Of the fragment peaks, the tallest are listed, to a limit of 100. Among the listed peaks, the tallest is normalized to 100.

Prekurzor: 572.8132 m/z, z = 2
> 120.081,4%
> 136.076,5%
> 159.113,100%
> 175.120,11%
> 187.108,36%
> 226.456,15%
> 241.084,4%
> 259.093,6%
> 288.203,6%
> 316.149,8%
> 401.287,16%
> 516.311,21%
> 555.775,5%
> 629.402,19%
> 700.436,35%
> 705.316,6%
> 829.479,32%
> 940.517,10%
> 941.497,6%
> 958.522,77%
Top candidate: SVEEALDILR
Estimated confidence: 99%
Elemental formula: C49H85N13O18
Calculated mass: 1143.6136 Da
Measured neutral mass: 1143.612 Da
Stretches of unproven order: S1-V2
Assignments: 175.120 is y1; 288.203 is y2; 401.287 is y3; 516.311 is y4; 629.402 is y5; 700.436 is y6; 829.479 is y7; 958.522 is y8; 187.108 is b2; 316.149 is b3; 940.517 is y8-H2O; 941.497 is y8-NH3; 159.113 is a2; 241.084 is internal EE-H2O; 259.093 is internal EE

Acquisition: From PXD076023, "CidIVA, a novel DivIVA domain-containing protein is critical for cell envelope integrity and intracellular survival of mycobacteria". The sample: organism: Mycobacterium smegmatis; material: cell lysate immunoprecipitate; treatment: anti-FLAG pull-down; time: 12 h growth. For digestion, trypsin was used. Run on orbitrap, fragmented with HCD.